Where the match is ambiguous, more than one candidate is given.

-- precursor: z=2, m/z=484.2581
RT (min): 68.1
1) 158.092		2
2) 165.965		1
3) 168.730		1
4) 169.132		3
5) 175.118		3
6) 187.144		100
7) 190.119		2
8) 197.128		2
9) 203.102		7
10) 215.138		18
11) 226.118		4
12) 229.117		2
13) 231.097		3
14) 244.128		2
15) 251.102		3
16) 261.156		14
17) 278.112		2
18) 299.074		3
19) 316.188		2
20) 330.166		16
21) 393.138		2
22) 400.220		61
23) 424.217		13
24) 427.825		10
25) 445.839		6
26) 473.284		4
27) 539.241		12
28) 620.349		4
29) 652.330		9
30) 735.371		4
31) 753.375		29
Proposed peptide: TLTLDYNK
Confidence: 99%
Alternative assignments: n/a
PTMs: none
Formula: C43H70N10O15
Precursor error: -0.6 ppm
Intensity explained: 66%
Cleavages seen: 5 of 7
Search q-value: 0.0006
Measured neutral mass: 966.502 Da
Order taken from the database: T1-L2, N7-K8
Fragment assignments:
1) 158.092		2 "?"
2) 165.965		1 "?"
3) 168.730		1 "?"
4) 169.132		3 "?"
5) 175.118		3 "?"
6) 187.144		100 "a2"
7) 190.119		2 "?"
8) 197.128		2 "b2-H2O"
9) 203.102		7 "?"
10) 215.138		18 "b2"
11) 226.118		4 "?"
12) 229.117		2 "int. LD"
13) 231.097		3 "?"
14) 244.128		2 "y2-NH3"
15) 251.102		3 "?"
16) 261.156		14 "y2"
17) 278.112		2 "int. YN"
18) 299.074		3 "?"
19) 316.188		2 "b3"
20) 330.166		16 "int. TLD"
21) 393.138		2 "int. DYN"
22) 400.220		61 "?"
23) 424.217		13 "y3"
24) 427.825		10 "?"
25) 445.839		6 "?"
26) 473.284		4 "?"
27) 539.241		12 "y4"
28) 620.349		4 "?"
29) 652.330		9 "y5"
30) 735.371		4 "y6-H2O"
31) 753.375		29 "y6"

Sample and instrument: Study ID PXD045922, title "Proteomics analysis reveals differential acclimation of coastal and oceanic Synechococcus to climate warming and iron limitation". The protease used was trypsin. Instrument = Q Exactive.